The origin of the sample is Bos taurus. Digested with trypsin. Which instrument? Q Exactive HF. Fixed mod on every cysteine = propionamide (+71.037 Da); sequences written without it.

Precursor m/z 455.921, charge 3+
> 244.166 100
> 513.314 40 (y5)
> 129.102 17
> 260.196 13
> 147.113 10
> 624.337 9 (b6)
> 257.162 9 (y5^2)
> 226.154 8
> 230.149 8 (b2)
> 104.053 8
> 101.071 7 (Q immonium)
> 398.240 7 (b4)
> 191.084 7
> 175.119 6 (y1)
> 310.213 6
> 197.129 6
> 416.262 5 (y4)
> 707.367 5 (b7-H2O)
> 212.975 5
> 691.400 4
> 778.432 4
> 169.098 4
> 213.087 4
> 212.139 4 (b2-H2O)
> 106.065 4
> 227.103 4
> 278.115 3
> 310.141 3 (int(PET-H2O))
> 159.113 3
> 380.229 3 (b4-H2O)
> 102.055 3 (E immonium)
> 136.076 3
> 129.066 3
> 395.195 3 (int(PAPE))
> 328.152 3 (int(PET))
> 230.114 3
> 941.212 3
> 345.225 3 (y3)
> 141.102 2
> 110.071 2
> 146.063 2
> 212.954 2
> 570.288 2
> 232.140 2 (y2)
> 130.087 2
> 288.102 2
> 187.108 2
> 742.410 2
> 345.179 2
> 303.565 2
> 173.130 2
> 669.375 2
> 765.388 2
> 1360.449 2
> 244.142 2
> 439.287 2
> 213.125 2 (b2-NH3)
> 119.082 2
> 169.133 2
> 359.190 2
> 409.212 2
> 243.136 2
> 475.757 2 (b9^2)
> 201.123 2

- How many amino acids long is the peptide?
  The peptide has 13 residues.

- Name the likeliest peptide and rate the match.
  KTPAPETQPALGR
Estimated probability: 0.99